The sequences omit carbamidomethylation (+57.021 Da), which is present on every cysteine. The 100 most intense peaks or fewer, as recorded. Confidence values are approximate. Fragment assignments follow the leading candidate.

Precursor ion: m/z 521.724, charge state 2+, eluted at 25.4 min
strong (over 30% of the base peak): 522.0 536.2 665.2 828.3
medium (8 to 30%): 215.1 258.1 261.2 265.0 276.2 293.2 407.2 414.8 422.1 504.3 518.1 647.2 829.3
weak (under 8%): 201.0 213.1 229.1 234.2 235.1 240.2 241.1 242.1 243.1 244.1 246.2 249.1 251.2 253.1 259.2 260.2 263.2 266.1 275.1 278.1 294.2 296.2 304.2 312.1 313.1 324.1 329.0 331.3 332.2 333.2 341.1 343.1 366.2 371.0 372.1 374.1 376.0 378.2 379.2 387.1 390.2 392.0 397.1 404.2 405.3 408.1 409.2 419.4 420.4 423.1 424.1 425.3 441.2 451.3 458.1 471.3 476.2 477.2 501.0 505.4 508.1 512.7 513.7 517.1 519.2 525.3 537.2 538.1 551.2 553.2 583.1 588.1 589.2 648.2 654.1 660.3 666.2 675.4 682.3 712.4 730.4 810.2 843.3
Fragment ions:
y2 +EK: 276.2
y3 +M: 407.2
y4 +E: 536.2
y5 +E: 665.2
y6 +Y: 828.3
y6²⁺: 414.8
b2 +DV: 215.1
b3 +Y: 378.2
y2-H2O: 258.1
y3-NH3: 390.2
y4-H2O: 518.1
y5-H2O: 647.2
y3 M+1: 408.1
y4 M+1: 537.2
y5 M+1: 666.2
y6 M+1: 829.3
Peptide: DVYEEMEK - very high, 99%
Modifications: none
Chemical formula: C44H67N9O18S
Intensity explained: 43%
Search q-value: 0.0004
Protein match: Putative disulfide oxidoreductase YuzD (yuzD, O32118)
Location: 94-101
Species: Bacillus subtilis

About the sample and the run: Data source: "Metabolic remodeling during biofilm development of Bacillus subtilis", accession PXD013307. Organism: Bacillus subtilis subsp. subtilis NCIB 3610 = ATCC 6051 = DSM 10. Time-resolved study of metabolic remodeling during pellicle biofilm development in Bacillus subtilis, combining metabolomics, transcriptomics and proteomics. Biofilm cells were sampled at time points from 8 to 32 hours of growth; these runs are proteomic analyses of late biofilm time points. Recorded for this sample: strain: NCIB 3610; material: pellicle biofilm cells; time: 32 h. Protein cleavage by trypsin. The fragmentation method was HCD. Fragment m/z values are accurate only to about 0.5.